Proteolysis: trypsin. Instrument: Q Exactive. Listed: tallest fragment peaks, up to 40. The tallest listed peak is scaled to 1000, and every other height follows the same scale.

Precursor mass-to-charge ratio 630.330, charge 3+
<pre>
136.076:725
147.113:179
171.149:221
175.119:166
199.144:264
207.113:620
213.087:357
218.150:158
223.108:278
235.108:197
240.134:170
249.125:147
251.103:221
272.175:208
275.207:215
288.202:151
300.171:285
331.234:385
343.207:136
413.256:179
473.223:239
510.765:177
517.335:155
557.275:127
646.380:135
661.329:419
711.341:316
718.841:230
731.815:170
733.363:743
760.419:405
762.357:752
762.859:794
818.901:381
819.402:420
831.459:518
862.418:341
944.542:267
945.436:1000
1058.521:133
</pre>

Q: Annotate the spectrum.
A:
* 147.11 = y1
* 275.21 = y2
* 517.34 = y4
* 646.38 = y5
* 760.42 = y6
* 831.46 = y7
* 944.54 = y8
* 235.11 = b2
* 733.36 = b6
* 945.44 = b8
* 473.22 = b8²⁺
* 1058.52 = b9
* 207.11 = a2

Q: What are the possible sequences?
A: SFLRDNPDLANEIEKK (prob. 0.99)

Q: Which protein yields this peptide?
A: Protein RecA (recA, Q0RDW5), residues 308 to 323.

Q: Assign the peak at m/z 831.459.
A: That peak, m/z 831.459, is y7: the last 7 residues (ANEIEKK), charge 1+.

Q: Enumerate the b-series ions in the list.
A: b2, b6, b8 and b9.